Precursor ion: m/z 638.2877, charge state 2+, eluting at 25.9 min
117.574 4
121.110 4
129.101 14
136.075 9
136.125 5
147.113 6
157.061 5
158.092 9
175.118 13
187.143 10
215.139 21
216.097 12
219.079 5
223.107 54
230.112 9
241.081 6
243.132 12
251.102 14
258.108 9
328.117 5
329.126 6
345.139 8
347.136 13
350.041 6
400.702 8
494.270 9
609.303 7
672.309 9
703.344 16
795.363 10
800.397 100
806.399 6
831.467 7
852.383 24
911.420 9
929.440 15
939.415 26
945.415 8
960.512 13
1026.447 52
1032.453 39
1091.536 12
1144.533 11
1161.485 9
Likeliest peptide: MSQEPPQEMAK
Est. probability: 0.99
Modified residues: none
Elemental formula: C52H86N14O19S2
Monoisotopic mass: 1274.5635 Da
Bond coverage: 6 of 10
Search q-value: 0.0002
Source protein: Platelet-derived growth factor receptor beta (PDGFRB, P09619)
Location: 65-75
Observed mass: 1274.561 Da
Stretches of unproven order: P6-A10
Peaks accounted for:
117.574 4 none
121.110 4 none
129.101 14 y1-H2O
136.075 9 none
136.125 5 none
147.113 6 y1
157.061 5 none
158.092 9 none
175.118 13 none
187.143 10 none
215.139 21 none
216.097 12 none
219.079 5 b2
223.107 54 none
230.112 9 none
241.081 6 none
243.132 12 none
251.102 14 none
258.108 9 none
328.117 5 none
329.126 6 b3-H2O
345.139 8 internal SQE
347.136 13 b3
350.041 6 none
400.702 8 y7^2
494.270 9 none
609.303 7 none
672.309 9 none
703.344 16 y6
795.363 10 none
800.397 100 y7
806.399 6 none
831.467 7 none
852.383 24 none
911.420 9 none
929.440 15 y8
939.415 26 none
945.415 8 none
960.512 13 none
1026.447 52 none
1032.453 39 none
1091.536 12 none
1144.533 11 y10
1161.485 9 none

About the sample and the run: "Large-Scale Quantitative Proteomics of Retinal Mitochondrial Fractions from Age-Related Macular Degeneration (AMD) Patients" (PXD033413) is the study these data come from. organism=Homo sapiens. Recorded for this sample: material: retinal pigment epithelium, organelle-enriched fraction; clinical group: no AMD (Minnesota Grading System stage 1). Enzyme: trypsin. MS used: Orbitrap Fusion Lumos.